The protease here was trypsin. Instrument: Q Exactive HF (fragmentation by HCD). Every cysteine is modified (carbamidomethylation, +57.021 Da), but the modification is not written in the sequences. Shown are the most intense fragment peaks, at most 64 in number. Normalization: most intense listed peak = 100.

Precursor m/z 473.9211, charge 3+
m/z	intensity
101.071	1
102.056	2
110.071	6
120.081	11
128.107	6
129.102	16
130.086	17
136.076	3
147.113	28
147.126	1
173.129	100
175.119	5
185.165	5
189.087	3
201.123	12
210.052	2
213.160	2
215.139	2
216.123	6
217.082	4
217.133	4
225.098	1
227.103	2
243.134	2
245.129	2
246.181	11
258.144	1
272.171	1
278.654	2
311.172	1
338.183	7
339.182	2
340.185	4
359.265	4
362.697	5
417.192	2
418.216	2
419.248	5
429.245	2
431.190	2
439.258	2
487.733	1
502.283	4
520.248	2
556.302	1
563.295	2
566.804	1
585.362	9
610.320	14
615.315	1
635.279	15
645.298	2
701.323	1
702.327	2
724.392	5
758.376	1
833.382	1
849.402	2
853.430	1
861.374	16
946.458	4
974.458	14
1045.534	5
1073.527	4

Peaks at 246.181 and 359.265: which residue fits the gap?
The peaks are 113.084 apart, matching leucine or isoleucine (L/I) with residue mass 113.084.

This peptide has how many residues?
Length: 12 residues.

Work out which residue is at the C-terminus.
Lysine, written K.

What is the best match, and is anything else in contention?
#1 SLSEFRDPELVK: 0.99

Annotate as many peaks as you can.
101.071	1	none
102.056	2	Imm-E
110.071	6	none
120.081	11	Imm-F
128.107	6	none
129.102	16	y1-H2O
130.086	17	y1-NH3
136.076	3	none
147.113	28	y1
147.126	1	none
173.129	100	a2
175.119	5	none
185.165	5	LV-CO internal
189.087	3	SE-CO internal
201.123	12	b2
210.052	2	none
213.160	2	LV internal
215.139	2	EL-CO internal
216.123	6	none
217.082	4	SE internal
217.133	4	none
225.098	1	none
227.103	2	PE internal
243.134	2	EL internal
245.129	2	none
246.181	11	y2
258.144	1	none
272.171	1	none
278.654	2	none
311.172	1	none
338.183	7	none
339.182	2	none
340.185	4	PEL internal
359.265	4	y3
362.697	5	none
417.192	2	none
418.216	2	none
419.248	5	none
429.245	2	none
431.190	2	none
439.258	2	PELV internal
487.733	1	none
502.283	4	y8(2+)
520.248	2	SEFR internal
556.302	1	none
563.295	2	none
566.804	1	y9(2+)
585.362	9	y5
610.320	14	y10(2+)
615.315	1	none
635.279	15	none
645.298	2	none
701.323	1	none
702.327	2	none
724.392	5	none
758.376	1	none
833.382	1	none
849.402	2	none
853.430	1	none
861.374	16	none
946.458	4	none
974.458	14	none
1045.534	5	none
1073.527	4	none

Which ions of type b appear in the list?
b2.

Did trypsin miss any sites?
No cut occurred after R6, so the count is 1.

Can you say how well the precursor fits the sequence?
Expected m/z 473.9208; deviation +0.7 ppm.

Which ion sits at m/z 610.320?
The peak at m/z 610.320 comes from y10(2+), that is, the last 10 residues (SEFRDPELVK), charge 2+.